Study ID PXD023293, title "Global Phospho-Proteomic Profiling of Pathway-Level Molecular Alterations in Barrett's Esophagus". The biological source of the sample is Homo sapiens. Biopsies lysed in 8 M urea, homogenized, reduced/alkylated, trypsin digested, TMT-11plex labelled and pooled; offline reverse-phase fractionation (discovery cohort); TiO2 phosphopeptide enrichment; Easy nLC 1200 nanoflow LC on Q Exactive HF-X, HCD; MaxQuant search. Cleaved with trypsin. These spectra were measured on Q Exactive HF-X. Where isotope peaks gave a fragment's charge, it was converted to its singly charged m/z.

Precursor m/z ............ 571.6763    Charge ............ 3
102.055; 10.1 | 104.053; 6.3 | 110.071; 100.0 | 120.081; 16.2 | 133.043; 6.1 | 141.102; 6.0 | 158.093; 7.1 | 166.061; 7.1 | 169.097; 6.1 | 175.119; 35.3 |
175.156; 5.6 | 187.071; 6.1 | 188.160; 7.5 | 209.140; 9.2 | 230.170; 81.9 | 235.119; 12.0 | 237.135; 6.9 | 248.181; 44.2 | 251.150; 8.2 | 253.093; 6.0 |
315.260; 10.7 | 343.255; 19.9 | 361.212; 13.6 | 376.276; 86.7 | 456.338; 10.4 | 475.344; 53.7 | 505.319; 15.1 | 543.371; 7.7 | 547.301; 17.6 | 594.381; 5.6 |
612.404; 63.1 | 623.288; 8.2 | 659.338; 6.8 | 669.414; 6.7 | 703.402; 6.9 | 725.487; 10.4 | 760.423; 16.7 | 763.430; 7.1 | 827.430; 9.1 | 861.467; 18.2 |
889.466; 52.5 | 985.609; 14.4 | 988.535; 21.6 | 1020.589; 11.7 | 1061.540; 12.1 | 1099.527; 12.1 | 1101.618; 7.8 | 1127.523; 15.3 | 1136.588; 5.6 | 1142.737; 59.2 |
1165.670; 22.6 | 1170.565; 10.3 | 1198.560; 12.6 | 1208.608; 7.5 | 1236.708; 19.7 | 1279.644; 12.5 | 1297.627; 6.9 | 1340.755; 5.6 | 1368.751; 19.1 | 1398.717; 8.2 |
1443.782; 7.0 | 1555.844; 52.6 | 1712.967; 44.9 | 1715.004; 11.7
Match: [+229.1629]-ILSC[+57.0215]GEVIHVK[+229.1629], 99%
Modified residues: a TMT 6/10/11-plex tag on the N-terminus, carbamidomethylation on C4 and a TMT 6/10/11-plex tag on K11; Elemental formula: C71[13C]8H135N17[15N]2O20S; Precursor error: +0.6 ppm; Protein: Inorganic pyrophosphatase 2, mitochondrial (PPA2, Q9H2U2)
Labelled peaks: imm(E) 102.06; imm(H) 110.07; imm(C(cam)) 133.04; tag ion 230.17; a1 315.26; b1 343.26; y1 376.28; b2 456.34; y2 475.34; b3 543.37; y3 612.40; b4 703.40; y4 725.49; b5 760.42; a6 861.47; b6 889.47; b7 988.54; b8 1101.62